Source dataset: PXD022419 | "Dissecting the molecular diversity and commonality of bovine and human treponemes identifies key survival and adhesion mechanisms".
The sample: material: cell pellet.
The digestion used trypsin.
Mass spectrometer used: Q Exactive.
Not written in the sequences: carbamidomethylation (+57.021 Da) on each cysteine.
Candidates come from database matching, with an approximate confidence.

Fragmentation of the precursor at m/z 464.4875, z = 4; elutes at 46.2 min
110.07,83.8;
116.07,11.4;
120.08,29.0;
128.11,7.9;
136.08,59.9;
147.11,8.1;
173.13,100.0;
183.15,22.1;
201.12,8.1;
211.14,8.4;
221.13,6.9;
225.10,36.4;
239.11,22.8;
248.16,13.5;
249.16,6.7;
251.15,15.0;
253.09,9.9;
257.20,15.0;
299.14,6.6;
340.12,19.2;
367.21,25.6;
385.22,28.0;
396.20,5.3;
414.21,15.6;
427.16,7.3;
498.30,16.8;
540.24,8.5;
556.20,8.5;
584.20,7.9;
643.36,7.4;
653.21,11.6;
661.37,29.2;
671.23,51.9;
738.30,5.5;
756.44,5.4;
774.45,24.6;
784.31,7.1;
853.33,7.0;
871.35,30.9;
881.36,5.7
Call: SLSHDSEDPLLYLHTK
Confidence: 99%
Chemical formula: C82H127N21O28 | Intensity explained: 80% | Bonds covered: 10 of 15 | Precursor neutral mass: 1853.921 Da
Ion assignments: 173.13 -> a2; 110.07 -> imm H; 136.08 -> imm Y; 225.10 -> int SH; 871.35 -> b8; 661.37 -> y5; 385.22 -> y3; 367.21 -> y9+++; 774.45 -> y6; 239.11 -> int HT; 183.15 -> int PL-CO; 340.12 -> int SHD; 498.30 -> y4; 414.21 -> int YLH; 251.15 -> int LH; 248.16 -> y2; 116.07 -> y2-NH3++; 253.09 -> int HD; 540.24 -> b5; 211.14 -> int PL; 147.11 -> y1; 201.12 -> b2; 643.36 -> y5-H2O; 427.16 -> int SHDS; 853.33 -> b8-H2O; 221.13 -> y5+++; 738.30 -> b7-H2O; 756.44 -> y6-H2O